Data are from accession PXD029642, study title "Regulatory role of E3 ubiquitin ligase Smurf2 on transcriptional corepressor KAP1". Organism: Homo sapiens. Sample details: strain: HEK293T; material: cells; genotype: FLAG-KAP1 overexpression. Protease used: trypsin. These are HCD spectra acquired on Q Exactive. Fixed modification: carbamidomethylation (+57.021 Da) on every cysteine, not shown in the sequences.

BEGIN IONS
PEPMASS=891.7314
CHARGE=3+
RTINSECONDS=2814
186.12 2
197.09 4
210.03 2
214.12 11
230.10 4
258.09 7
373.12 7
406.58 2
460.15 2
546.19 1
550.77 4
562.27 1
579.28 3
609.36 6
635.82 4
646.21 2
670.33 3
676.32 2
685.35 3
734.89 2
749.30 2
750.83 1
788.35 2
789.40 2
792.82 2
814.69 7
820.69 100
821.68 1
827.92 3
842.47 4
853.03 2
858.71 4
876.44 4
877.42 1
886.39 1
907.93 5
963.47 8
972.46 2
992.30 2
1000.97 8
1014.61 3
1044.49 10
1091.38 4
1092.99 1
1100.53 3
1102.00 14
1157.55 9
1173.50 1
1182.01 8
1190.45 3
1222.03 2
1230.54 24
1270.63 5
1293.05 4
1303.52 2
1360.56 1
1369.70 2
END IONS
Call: VNPCDSGECGEVVLGHSSLNCNIR - confident, 99%
Elemental formula: C106H173N35O40S3 | Theoretical neutral mass: 2672.1741 Da | Error: -0.7 ppm | Share of listed intensity explained: 83% | Protein: Zinc finger protein 823 (ZNF823, P16415) | Order taken from the database: G10-E11, C21-R24
Fragment ions:
186.12: a2
197.09: b2-17
214.12: b2
230.10: int. PC-28
258.09: int. PC
373.12: int. PCD
460.15: int. PCDS
550.77: y9^2
562.27: y4
579.28: y10^2
635.82: y11^2
646.21: int. PCDSGE
676.32: y5
685.35: y12^2
734.89: y13^2
788.35: y21^3
789.40: y6
820.69: y22^3
827.92: y15^2
858.71: y23^3
876.44: y7
907.93: y16^2
963.47: y8
972.46: y17^2
1000.97: y18^2
1044.49: y19^2
1092.99: y20-18^2
1100.53: y9
1102.00: y20^2
1157.55: y10
1173.50: y21-17^2
1182.01: y21^2
1222.03: y22-17^2
1230.54: y22^2
1270.63: y11
1369.70: y12